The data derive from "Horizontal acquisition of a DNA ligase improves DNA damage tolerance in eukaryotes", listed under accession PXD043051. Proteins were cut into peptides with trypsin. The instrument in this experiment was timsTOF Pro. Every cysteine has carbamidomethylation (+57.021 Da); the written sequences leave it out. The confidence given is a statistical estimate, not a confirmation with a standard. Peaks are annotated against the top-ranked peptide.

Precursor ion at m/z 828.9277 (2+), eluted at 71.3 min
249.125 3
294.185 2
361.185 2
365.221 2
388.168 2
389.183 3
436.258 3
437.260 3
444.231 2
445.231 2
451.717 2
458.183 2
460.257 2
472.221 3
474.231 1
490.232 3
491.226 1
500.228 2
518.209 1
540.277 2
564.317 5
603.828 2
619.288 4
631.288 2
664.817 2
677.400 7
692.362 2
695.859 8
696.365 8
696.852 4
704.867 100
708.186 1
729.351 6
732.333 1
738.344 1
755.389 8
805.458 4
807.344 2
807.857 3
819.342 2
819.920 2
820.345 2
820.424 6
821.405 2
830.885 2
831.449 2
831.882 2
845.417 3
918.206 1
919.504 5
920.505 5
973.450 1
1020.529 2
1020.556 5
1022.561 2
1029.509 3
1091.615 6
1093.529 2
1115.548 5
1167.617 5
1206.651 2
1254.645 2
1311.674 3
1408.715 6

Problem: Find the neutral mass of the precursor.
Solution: With 1.00728 as the proton mass, (m/z − 1.00728) × 2 = 1655.841 Da.

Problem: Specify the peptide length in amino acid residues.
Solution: 15 residues in total.

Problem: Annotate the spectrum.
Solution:
* 294.19 = y2 +FK
* 365.22 = y3 +A
* 436.26 = y4 +A
* 564.32 = y5 +Q
* 677.40 = y6 +I
* 805.46 = y7 +Q
* 919.50 = y8 +N
* 460.26 = y8++
* 1020.56 = y9 +T
* 1167.62 = y10 +F
* 1254.65 = y11 +S
* 1311.67 = y12 +G
* 1408.72 = y13 +P
* 704.87 = y13++
* 755.39 = y14++ +T
* 249.13 = b2 +FT
* 490.23 = b5 +PGS
* 738.34 = b7 +FT
* 1093.53 = b10 +NQI
* 695.86 = y13-H2O++
* 696.37 = y13-NH3++
* 472.22 = b5-H2O
* 619.29 = b6-H2O
* 819.92 = prec-H2O++
* 820.42 = prec-NH3++
* 389.18 = internal PGSF
* 491.23 = internal FTNQ
* 920.51 = y8 isotope

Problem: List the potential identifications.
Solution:
1. FTPGSFTNQIQAAFK	99%

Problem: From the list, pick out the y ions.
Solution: y2, y3, y4, y5, y6, y7, y8, y9, y10, y11, y12, y13 and y14.

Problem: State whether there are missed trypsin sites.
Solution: None.